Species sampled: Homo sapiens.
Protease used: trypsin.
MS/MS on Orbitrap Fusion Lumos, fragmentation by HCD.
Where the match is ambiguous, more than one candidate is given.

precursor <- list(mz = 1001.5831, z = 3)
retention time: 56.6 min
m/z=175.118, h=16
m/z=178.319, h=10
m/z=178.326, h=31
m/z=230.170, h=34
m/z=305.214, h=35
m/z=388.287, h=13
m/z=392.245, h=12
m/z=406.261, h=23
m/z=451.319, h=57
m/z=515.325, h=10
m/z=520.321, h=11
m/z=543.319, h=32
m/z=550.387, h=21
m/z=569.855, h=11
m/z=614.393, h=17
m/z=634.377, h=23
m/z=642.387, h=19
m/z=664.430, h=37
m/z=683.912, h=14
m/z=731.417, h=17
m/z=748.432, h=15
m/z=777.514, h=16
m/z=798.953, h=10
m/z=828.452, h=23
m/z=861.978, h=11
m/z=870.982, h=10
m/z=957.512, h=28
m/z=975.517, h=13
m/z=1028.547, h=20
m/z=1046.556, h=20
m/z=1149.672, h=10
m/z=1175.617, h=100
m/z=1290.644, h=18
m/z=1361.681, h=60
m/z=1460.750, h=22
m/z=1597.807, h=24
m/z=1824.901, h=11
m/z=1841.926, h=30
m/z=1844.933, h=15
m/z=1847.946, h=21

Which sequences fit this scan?
1) [TMTpro]-SSQK[TMTpro]VEVETSGIGDSLLNVK[TMTpro] (highly likely, 90%)

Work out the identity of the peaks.
305.214 = cleaved tag; 392.245 = b(1); 451.319 = y(1); 520.321 = b(4)²⁺; 550.387 = y(2); 569.855 = b(5)²⁺; 634.377 = b(6)²⁺; 664.430 = y(3); 683.912 = b(7)²⁺; 748.432 = b(8)²⁺; 777.514 = y(4); 798.953 = b(9)²⁺; 861.978 = b(11)-H2O²⁺; 870.982 = b(11)²⁺; 1149.672 = y(8)

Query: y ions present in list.
y1, y2, y3, y4 and y8.